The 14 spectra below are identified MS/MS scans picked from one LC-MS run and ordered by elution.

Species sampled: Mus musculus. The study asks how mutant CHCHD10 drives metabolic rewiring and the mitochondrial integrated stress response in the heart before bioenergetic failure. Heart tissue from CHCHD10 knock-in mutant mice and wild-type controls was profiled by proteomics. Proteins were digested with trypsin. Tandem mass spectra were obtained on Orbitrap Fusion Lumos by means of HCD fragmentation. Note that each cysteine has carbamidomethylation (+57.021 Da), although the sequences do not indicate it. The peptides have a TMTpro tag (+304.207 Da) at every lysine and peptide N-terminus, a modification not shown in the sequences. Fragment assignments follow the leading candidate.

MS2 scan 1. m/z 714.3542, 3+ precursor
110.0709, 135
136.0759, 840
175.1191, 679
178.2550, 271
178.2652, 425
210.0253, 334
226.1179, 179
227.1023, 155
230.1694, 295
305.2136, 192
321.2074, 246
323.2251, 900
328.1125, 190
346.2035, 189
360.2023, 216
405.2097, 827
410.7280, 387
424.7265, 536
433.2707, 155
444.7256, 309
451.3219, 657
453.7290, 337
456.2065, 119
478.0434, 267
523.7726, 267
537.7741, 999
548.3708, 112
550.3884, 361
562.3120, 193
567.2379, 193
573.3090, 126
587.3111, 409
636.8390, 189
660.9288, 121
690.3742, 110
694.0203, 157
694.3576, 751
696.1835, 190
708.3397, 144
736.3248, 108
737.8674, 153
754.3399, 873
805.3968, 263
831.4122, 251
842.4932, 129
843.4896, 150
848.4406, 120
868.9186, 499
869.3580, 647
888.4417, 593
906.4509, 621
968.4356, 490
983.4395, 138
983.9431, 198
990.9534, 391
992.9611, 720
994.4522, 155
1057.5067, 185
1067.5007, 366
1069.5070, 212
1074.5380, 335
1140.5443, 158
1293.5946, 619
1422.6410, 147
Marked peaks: 175.1191 -> y1 | 405.2097 -> y3 | 754.3399 -> y6 | 869.3580 -> y7 | 968.4356 -> y8 | 1067.5007 -> y9 | 1293.5946 -> y11 | 1422.6410 -> y12 | 360.2023 -> b3²⁺ | 848.4406 -> b4 | 424.7265 -> b4²⁺ | 1074.5380 -> b6 | 537.7741 -> b6²⁺ | 587.3111 -> b7²⁺ | 636.8390 -> b8²⁺ | 694.3576 -> b9²⁺ | 737.8674 -> b10²⁺ | 868.9186 -> b12²⁺ | 736.3248 -> y6-H2O | 831.4122 -> b4-NH3 | 1057.5067 -> b6-NH3 | 708.3397 -> p-H2O³⁺ | 227.1023 -> internal-EP | 305.2136 -> intact tag
Matches: {"REEEPEVVDSFDTER": "high"}
PTMs: only the fixed ones; Chemical formula: C84[13C]7H142N22[15N]2O35; Protein's organism: Mus musculus

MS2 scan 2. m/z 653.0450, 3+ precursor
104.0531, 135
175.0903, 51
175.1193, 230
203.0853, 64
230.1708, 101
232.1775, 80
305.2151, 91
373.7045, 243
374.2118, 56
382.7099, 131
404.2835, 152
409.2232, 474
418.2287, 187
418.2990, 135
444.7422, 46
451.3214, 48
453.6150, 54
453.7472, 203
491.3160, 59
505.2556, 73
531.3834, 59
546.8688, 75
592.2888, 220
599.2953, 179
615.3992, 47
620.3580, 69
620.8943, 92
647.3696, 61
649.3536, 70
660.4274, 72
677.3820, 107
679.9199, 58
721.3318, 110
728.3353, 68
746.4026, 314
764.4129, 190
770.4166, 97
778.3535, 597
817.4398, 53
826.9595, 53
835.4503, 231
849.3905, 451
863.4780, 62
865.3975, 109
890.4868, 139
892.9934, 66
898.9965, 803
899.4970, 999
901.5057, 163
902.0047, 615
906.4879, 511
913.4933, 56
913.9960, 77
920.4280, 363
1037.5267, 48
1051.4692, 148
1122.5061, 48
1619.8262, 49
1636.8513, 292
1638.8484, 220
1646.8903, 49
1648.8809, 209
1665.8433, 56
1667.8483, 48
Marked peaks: 175.1193 -> y1 | 599.2953 -> y4 | 728.3353 -> y5 | 865.3975 -> y6 | 649.3536 -> y7²⁺ | 770.4166 -> y9²⁺ | 418.2990 -> b1 | 531.3834 -> b2 | 660.4274 -> b3 | 546.8688 -> b4²⁺ | 615.3992 -> b5²⁺ | 679.9199 -> b6²⁺ | 647.3696 -> p-NH3³⁺ | 305.2151 -> intact tag
Matches: {"LLEKHEYNFR": "high"}
PTMs: only the fixed ones; Chemical formula: C78[13C]14H143N19[15N]4O23

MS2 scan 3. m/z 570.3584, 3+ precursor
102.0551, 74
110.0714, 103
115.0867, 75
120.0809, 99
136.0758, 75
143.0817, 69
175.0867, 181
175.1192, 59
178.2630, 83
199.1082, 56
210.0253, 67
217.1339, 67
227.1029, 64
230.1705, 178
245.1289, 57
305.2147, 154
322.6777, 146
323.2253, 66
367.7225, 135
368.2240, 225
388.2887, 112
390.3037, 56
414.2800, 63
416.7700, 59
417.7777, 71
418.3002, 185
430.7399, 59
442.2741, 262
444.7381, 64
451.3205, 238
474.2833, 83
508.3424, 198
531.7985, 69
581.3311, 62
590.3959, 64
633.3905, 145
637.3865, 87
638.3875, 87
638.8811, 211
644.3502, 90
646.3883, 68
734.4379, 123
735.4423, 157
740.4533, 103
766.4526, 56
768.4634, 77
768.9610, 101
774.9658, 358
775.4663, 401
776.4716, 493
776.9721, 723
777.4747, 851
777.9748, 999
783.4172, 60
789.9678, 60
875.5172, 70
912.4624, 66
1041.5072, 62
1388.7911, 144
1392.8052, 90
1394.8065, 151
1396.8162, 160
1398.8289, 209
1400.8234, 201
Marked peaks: 451.3205 -> y1 | 417.7777 -> y4²⁺ | 646.3883 -> y8²⁺ | 418.3002 -> b1 | 633.3905 -> b3 | 875.5172 -> b5 | 590.3959 -> y2-NH3 | 637.3865 -> y8-H2O²⁺ | 390.3037 -> a1 | 102.0551 -> immonium E | 305.2147 -> intact tag
Matches: {"LSQLENLRK": "high"}
PTMs: only the fixed ones; Chemical formula: C63[13C]14H135N17[15N]4O21; Protein's organism: Mus musculus

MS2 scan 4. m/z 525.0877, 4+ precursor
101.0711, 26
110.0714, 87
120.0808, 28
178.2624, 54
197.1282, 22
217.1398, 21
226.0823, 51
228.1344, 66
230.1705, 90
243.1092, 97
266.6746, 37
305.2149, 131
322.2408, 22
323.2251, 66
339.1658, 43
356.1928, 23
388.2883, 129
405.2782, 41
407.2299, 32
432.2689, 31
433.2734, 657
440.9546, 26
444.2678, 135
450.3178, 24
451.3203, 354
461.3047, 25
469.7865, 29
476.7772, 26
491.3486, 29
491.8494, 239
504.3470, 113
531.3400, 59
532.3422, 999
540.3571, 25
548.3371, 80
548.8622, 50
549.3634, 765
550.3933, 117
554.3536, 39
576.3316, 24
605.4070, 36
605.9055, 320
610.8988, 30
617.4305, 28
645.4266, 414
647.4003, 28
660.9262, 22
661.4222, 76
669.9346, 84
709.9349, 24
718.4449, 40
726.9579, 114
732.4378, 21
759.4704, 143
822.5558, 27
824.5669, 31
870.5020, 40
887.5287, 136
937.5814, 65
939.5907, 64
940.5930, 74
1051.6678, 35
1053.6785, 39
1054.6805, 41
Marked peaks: 451.3203 -> y1 | 550.3933 -> y2 | 491.8494 -> y3²⁺ | 549.3634 -> y4²⁺ | 605.9055 -> y5²⁺ | 669.9346 -> y6²⁺ | 726.9579 -> y7²⁺ | 433.2734 -> b1 | 532.3422 -> b2 | 645.4266 -> b3 | 759.4704 -> b4 | 887.5287 -> b5 | 540.3571 -> y4-H2O²⁺ | 660.9262 -> y6-H2O²⁺ | 661.4222 -> y6-NH3²⁺ | 718.4449 -> y7-NH3²⁺ | 870.5020 -> b5-NH3 | 405.2782 -> a1 | 504.3470 -> a2 | 617.4305 -> a3 | 228.1344 -> internal-LN | 243.1092 -> internal-NQ | 356.1928 -> internal-LNQ | 548.3371 -> internal-DK | 101.0711 -> immonium Q | 305.2149 -> intact tag
Matches: {"QVLNQIDKVK": "very high"}
PTMs: only the fixed ones; Chemical formula: C76[13C]21H168N18[15N]6O25; Protein's organism: Mus musculus

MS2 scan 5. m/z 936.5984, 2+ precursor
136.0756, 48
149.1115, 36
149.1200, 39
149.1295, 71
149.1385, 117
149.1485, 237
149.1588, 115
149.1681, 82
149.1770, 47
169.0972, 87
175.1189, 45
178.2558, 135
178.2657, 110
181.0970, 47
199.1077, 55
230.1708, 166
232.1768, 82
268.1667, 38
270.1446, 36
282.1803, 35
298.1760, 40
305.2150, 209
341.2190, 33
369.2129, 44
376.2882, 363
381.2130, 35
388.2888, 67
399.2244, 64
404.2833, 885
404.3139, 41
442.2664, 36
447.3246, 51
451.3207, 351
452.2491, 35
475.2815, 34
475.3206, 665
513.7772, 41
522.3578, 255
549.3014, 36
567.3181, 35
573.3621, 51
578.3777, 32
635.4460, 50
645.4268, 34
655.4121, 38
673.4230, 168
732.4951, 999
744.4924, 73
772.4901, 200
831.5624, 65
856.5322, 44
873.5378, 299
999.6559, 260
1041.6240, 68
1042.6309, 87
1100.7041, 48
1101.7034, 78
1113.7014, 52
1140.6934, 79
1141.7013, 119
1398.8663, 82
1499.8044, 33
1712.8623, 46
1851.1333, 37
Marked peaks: 451.3207 -> y1 | 522.3578 -> y2 | 635.4460 -> y3 | 732.4951 -> y4 | 831.5624 -> y5 | 999.6559 -> y7 | 1100.7041 -> y8 | 404.2833 -> b1 | 475.3206 -> b2 | 673.4230 -> b4 | 772.4901 -> b5 | 873.5378 -> b6 | 1041.6240 -> b8 | 1140.6934 -> b9 | 655.4121 -> b4-H2O | 376.2882 -> a1 | 447.3246 -> a2 | 645.4268 -> a4 | 744.4924 -> a5 | 169.0972 -> internal-AP | 181.0970 -> internal-PT-H2O | 199.1077 -> internal-PT | 268.1667 -> internal-PAV | 270.1446 -> internal-APT | 282.1803 -> internal-PLA | 298.1760 -> internal-PTV | 369.2129 -> internal-APTV | 399.2244 -> internal-PTVT | 567.3181 -> internal-PTVTPA | 305.2150 -> intact tag | 1042.6309 -> b8 isotope
Matches: {"VAPTVTPAVPLAK": "very high"}
PTMs: only the fixed ones; Chemical formula: C75[13C]14H152N16[15N]4O22; Protein's organism: Mus musculus

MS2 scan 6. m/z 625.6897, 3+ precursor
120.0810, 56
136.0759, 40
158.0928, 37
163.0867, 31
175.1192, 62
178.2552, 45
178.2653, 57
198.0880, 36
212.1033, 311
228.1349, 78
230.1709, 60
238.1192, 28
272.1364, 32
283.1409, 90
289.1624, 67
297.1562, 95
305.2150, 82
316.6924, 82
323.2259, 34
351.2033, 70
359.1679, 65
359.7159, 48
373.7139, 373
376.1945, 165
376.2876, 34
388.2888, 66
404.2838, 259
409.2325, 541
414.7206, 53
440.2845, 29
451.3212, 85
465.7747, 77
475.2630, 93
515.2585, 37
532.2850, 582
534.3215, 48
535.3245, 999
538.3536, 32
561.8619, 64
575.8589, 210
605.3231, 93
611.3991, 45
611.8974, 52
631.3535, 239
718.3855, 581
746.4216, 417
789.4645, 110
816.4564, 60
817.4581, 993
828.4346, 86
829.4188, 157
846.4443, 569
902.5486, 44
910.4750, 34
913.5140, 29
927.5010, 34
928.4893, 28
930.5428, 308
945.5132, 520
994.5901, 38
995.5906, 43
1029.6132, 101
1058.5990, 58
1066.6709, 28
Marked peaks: 175.1192 -> y1 | 289.1624 -> y3 | 376.1945 -> y4 | 475.2630 -> y5 | 532.2850 -> y6 | 631.3535 -> y7 | 718.3855 -> y8 | 846.4443 -> y9 | 945.5132 -> y10 | 1058.5990 -> y11 | 404.2838 -> b1 | 535.3245 -> b2 | 746.4216 -> b4 | 817.4581 -> b5 | 930.5428 -> b6 | 1029.6132 -> b7 | 158.0928 -> y1-NH3 | 272.1364 -> y3-NH3 | 359.1679 -> y4-NH3 | 515.2585 -> y6-NH3 | 828.4346 -> y9-H2O | 829.4188 -> y9-NH3 | 414.7206 -> y9-H2O²⁺ | 927.5010 -> y10-H2O | 928.4893 -> y10-NH3 | 913.5140 -> b6-NH3 | 376.2876 -> a1 | 789.4645 -> a5 | 902.5486 -> a6 | 212.1033 -> internal-PN | 228.1349 -> internal-VQ | 283.1409 -> internal-PNA | 305.2150 -> intact tag
Matches: {"VMPNAIVQSVGVSGGR": "very high"}
PTMs: only the fixed ones; Chemical formula: C74[13C]7H140N22[15N]2O24S

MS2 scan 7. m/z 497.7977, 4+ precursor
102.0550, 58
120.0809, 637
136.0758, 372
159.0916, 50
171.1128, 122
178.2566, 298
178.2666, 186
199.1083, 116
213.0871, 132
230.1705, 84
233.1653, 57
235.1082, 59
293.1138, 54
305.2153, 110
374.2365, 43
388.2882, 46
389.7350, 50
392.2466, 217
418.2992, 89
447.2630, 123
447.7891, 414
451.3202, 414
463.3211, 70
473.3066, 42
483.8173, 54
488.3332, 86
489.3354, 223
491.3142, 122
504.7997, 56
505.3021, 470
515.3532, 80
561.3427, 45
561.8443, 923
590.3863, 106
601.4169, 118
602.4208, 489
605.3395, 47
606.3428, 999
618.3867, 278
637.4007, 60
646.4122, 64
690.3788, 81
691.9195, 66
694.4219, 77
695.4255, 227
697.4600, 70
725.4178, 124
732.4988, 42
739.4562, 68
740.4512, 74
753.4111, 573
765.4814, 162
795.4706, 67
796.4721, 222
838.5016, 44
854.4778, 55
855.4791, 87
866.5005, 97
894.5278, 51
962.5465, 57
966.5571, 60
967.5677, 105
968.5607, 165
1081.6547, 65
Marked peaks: 451.3202 -> y1 | 447.7891 -> y5²⁺ | 505.3021 -> y6²⁺ | 561.8443 -> y7²⁺ | 618.3867 -> y8²⁺ | 691.9195 -> y9²⁺ | 392.2466 -> b1 | 491.3142 -> b2 | 606.3428 -> b3 | 753.4111 -> b4 | 866.5005 -> b5 | 473.3066 -> b2-H2O | 463.3211 -> a2 | 725.4178 -> a4 | 838.5016 -> a5 | 120.0809 -> immonium F | 305.2153 -> intact tag
Matches: {"SVDFLLDSSLRK": "very high"}
PTMs: only the fixed ones; Chemical formula: C77[13C]14H152N18[15N]4O26; Protein's organism: Mus musculus

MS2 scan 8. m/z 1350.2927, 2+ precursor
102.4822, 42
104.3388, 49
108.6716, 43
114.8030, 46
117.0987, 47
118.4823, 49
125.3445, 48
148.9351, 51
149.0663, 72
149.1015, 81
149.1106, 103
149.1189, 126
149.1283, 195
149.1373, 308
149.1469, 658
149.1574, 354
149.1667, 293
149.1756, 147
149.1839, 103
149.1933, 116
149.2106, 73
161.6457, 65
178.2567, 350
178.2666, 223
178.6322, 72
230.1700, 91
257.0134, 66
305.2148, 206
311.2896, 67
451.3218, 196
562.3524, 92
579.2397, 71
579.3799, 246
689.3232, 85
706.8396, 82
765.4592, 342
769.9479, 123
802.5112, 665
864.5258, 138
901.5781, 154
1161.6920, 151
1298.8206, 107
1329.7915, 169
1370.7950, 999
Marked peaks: 451.3218 -> y1 | 579.3799 -> y2 | 765.4592 -> y3 | 864.5258 -> y4 | 1161.6920 -> y7 | 1329.7915 -> y9 | 802.5112 -> b4 | 901.5781 -> b5 | 1370.7950 -> b10 | 769.9479 -> b12²⁺ | 562.3524 -> y2-NH3 | 305.2148 -> intact tag
Matches: {"LRLDVPISGDPAPTVVWQK": "high"}
PTMs: only the fixed ones; Chemical formula: C112[13C]14H205N27[15N]4O33; Protein's organism: Mus musculus

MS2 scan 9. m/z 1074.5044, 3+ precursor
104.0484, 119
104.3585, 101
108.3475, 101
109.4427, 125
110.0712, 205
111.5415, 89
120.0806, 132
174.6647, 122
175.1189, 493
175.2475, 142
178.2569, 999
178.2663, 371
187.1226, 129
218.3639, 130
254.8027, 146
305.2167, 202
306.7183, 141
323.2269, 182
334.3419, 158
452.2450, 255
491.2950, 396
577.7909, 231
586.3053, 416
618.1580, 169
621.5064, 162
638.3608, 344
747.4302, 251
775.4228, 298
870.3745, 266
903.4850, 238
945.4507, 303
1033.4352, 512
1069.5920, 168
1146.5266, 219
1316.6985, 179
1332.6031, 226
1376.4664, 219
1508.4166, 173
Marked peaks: 175.1189 -> y1 | 870.3745 -> y7 | 1033.4352 -> y8 | 1146.5266 -> y9 | 1332.6031 -> y10 | 491.2950 -> b1 | 638.3608 -> b2 | 775.4228 -> b3 | 903.4850 -> b4 | 452.2450 -> b4²⁺ | 586.3053 -> b7²⁺ | 945.4507 -> b14²⁺ | 577.7909 -> b7-NH3²⁺ | 747.4302 -> a3 | 110.0712 -> immonium H | 120.0806 -> immonium F | 305.2167 -> intact tag
Matches: {"WFHQGPNPYSGAQDWIYSGSYWDR": "high"}
PTMs: only the fixed ones; Chemical formula: C145[13C]7H198N36[15N]2O41; Protein's organism: Mus musculus

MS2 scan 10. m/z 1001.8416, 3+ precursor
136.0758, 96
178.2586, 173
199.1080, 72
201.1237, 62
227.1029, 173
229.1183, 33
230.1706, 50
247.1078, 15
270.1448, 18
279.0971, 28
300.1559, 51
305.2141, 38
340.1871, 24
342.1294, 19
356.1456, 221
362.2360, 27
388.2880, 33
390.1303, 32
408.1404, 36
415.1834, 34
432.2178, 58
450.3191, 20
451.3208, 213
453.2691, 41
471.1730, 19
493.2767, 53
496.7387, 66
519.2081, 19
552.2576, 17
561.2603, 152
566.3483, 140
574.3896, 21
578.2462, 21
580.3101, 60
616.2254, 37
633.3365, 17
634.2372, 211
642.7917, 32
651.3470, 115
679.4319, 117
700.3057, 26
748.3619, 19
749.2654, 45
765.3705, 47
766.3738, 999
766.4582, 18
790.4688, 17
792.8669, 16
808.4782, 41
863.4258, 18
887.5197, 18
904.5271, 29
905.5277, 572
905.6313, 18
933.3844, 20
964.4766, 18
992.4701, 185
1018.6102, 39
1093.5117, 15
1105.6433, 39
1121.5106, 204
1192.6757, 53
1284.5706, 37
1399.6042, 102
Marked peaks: 451.3208 -> y1 | 566.3483 -> y2 | 679.4319 -> y3 | 808.4782 -> y4 | 905.5277 -> y5 | 453.2691 -> y5²⁺ | 1018.6102 -> y6 | 1105.6433 -> y7 | 1192.6757 -> y8 | 362.2360 -> b1 | 493.2767 -> b2 | 580.3101 -> b3 | 651.3470 -> b4 | 766.3738 -> b5 | 863.4258 -> b6 | 992.4701 -> b7 | 1121.5106 -> b8 | 1284.5706 -> b9 | 1399.6042 -> b10 | 790.4688 -> y4-H2O | 887.5197 -> y5-H2O | 633.3365 -> b4-H2O | 748.3619 -> b5-H2O | 964.4766 -> a7 | 1093.5117 -> a8 | 199.1080 -> internal-PE-CO | 201.1237 -> internal-LS | 227.1029 -> internal-PE | 229.1183 -> internal-DL | 279.0971 -> internal-YD | 300.1559 -> internal-DLA | 340.1871 -> internal-LPE | 342.1294 -> internal-DPE | 356.1456 -> internal-PEE | 390.1303 -> internal-EYD-H2O | 408.1404 -> internal-EYD | 415.1834 -> internal-DLAD | 471.1730 -> internal-DPEE | 519.2081 -> internal-PEEY | 634.2372 -> internal-PEEYD | 136.0758 -> immonium Y | 305.2141 -> intact tag
Matches: {"GMSADPEEYDLADLSSLPEIDK": "very high"}
PTMs: only the fixed ones; Chemical formula: C118[13C]14H209N25[15N]4O47S; Protein's organism: Mus musculus

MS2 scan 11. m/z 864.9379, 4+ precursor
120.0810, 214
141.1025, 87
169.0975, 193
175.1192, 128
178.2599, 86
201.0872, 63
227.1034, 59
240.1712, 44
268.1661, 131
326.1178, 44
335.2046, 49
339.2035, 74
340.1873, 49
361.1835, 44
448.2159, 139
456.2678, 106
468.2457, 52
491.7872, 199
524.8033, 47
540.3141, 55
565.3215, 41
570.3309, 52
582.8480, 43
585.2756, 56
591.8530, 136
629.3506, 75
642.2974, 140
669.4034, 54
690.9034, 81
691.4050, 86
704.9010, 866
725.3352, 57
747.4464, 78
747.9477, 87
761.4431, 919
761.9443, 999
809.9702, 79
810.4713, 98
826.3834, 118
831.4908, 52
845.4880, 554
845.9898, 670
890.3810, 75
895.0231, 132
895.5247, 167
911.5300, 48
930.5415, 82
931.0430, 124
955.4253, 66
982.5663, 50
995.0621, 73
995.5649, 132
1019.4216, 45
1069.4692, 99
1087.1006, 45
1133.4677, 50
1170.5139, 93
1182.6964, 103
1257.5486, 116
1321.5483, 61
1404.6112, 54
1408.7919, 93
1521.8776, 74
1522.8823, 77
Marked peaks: 175.1192 -> y1 | 361.1835 -> y3 | 448.2159 -> y4 | 585.2756 -> y5 | 642.2974 -> y6 | 890.3810 -> y8 | 1019.4216 -> y9 | 1133.4677 -> y10 | 1321.5483 -> y12 | 1182.6964 -> b7 | 591.8530 -> b7²⁺ | 1408.7919 -> b9 | 704.9010 -> b9²⁺ | 1521.8776 -> b10 | 761.4431 -> b10²⁺ | 809.9702 -> b11²⁺ | 845.4880 -> b12²⁺ | 895.0231 -> b13²⁺ | 930.5415 -> b14²⁺ | 995.0621 -> b15²⁺ | 725.3352 -> y7-CH4SO | 826.3834 -> y8-CH4SO | 955.4253 -> y9-CH4SO | 1069.4692 -> y10-CH4SO | 1170.5139 -> y11-CH4SO | 1257.5486 -> y12-CH4SO | 1404.6112 -> y13-CH4SO | 582.8480 -> b7-H2O²⁺ | 141.1025 -> internal-PA-CO | 169.0975 -> internal-PA | 201.0872 -> internal-AE | 227.1034 -> internal-PE | 268.1661 -> internal-PAV | 339.2035 -> internal-PAVA | 340.1873 -> internal-PEL | 468.2457 -> internal-PAVAE | 120.0810 -> immonium F | 761.9443 -> b10²⁺ isotope | 810.4713 -> b11²⁺ isotope | 845.9898 -> b12²⁺ isotope | 895.5247 -> b13²⁺ isotope | 931.0430 -> b14²⁺ isotope | 995.5649 -> b15²⁺ isotope | 1522.8823 -> b10 isotope
Matches: {"FRLNFLSPELPAVAEFSTNETM[Oxidation]GHSADR": "very high"}
PTMs: oxidation on M22; Chemical formula: C146[13C]7H235N39[15N]2O48S; Protein's organism: Mus musculus

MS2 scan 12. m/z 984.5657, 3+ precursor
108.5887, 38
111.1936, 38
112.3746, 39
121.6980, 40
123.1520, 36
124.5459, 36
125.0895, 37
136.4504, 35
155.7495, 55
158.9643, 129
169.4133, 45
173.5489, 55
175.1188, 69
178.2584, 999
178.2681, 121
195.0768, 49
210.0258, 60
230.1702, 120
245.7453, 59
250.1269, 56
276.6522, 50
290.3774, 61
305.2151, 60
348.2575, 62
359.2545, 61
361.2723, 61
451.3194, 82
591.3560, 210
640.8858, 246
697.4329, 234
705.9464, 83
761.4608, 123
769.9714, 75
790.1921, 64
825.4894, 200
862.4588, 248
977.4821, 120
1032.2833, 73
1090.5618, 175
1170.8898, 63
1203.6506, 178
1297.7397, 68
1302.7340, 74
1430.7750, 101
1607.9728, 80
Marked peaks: 175.1188 -> y1 | 862.4588 -> y7 | 977.4821 -> y8 | 1090.5618 -> y9 | 1203.6506 -> y10 | 1430.7750 -> y12 | 591.3560 -> b5²⁺ | 640.8858 -> b6²⁺ | 697.4329 -> b7²⁺ | 761.4608 -> b8²⁺ | 825.4894 -> b9²⁺ | 305.2151 -> intact tag
Matches: {"TDKVEVLQQVLLDQQVQFGR": "very high"}
PTMs: only the fixed ones; Chemical formula: C119[13C]14H221N31[15N]4O39; Protein's organism: Mus musculus

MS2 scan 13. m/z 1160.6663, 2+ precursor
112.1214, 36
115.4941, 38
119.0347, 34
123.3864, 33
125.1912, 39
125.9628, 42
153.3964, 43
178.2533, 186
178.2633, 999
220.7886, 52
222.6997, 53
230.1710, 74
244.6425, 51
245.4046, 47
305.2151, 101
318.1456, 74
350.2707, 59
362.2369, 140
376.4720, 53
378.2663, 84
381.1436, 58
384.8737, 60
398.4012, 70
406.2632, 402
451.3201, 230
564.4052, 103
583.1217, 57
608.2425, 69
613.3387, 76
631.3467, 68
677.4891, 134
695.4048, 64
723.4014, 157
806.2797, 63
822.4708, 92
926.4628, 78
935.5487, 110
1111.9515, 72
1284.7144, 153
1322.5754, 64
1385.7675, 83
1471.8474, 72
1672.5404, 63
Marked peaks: 451.3201 -> y1 | 564.4052 -> y2 | 677.4891 -> y3 | 1284.7144 -> y8 | 1385.7675 -> y9 | 406.2632 -> b1 | 723.4014 -> b4 | 822.4708 -> b5 | 935.5487 -> b6 | 378.2663 -> a1 | 695.4048 -> a4 | 318.1456 -> internal-PGY | 608.2425 -> internal-PYTMD | 631.3467 -> internal-PGYVIT | 305.2151 -> intact tag
Matches: {"TPGYVITPYTMDLLK": "very high"}
PTMs: only the fixed ones; Chemical formula: C96[13C]14H176N18[15N]4O29S; Protein's organism: Mus musculus

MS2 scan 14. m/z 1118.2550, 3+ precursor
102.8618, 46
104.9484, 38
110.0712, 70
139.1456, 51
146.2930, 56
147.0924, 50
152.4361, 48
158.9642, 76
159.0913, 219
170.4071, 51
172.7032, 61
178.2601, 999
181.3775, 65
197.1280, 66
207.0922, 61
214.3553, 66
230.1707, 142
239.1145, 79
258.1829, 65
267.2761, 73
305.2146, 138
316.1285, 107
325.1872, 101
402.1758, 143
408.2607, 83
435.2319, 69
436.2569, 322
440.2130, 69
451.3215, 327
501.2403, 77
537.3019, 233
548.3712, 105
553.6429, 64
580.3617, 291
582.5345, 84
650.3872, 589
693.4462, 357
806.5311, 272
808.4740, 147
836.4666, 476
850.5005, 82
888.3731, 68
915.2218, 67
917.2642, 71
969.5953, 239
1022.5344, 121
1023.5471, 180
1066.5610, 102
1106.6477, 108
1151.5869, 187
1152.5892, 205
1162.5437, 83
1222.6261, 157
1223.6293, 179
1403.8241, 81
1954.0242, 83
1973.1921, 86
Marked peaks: 451.3215 -> y1 | 580.3617 -> y2 | 693.4462 -> y3 | 806.5311 -> y4 | 969.5953 -> y5 | 1106.6477 -> y6 | 1403.8241 -> y9 | 436.2569 -> b1 | 537.3019 -> b2 | 650.3872 -> b3 | 836.4666 -> b4 | 1151.5869 -> b6 | 1222.6261 -> b7 | 408.2607 -> a1 | 808.4740 -> a4 | 197.1280 -> internal-PV | 239.1145 -> internal-TH | 316.1285 -> internal-WE | 325.1872 -> internal-PLN | 402.1758 -> internal-THY | 435.2319 -> internal-PVTH | 440.2130 -> internal-PLND | 110.0712 -> immonium H | 159.0913 -> immonium W | 305.2146 -> intact tag | 1152.5892 -> b6 isotope | 1223.6293 -> b7 isotope
Matches: {"MTLWWEAPLNDGCAPVTHYIIEK": "very high"}
PTMs: only the fixed ones; Chemical formula: C142[13C]14H236N32[15N]4O41S2; Protein's organism: Mus musculus